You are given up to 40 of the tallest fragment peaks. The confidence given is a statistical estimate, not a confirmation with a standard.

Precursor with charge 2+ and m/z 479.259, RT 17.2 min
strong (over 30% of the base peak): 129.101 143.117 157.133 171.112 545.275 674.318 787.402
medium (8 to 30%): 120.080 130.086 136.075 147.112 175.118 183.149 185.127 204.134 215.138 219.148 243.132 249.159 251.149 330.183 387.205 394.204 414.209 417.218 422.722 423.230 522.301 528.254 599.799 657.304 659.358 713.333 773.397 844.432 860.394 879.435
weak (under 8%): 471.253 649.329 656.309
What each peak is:
m/z 175.12: y1 +R
m/z 417.22: y3 +QN
m/z 545.28: y4 +Q
m/z 674.32: y5 +E
m/z 787.40: y6 +L
m/z 394.20: y6++
m/z 171.11: b2 +GI
m/z 528.25: y4-NH3
m/z 656.31: y5-H2O
m/z 143.12: a2
m/z 215.14: int LE-CO
m/z 243.13: int LE
Top hit: GILEQQNR
Posterior probability: 99%
Mods: none
Molecular formula: C39H68N14O14
Explained intensity: 52%
Cleavages seen: 5 of 7
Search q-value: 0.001
From protein: Protein FAM91A1 (CELE_F33H2.2, O62219)
Residues: 745-752
Observed mass: 956.503 Da

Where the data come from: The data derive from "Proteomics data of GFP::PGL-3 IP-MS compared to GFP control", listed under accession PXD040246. The sample was obtained from Caenorhabditis elegans. Conditions of this sample: material: embryos; treatment: heat stress (26 °C); extract: GFP-Trap immunoprecipitation. Cleaved with trypsin. How were the spectra acquired? On Orbitrap Exploris 480, using HCD.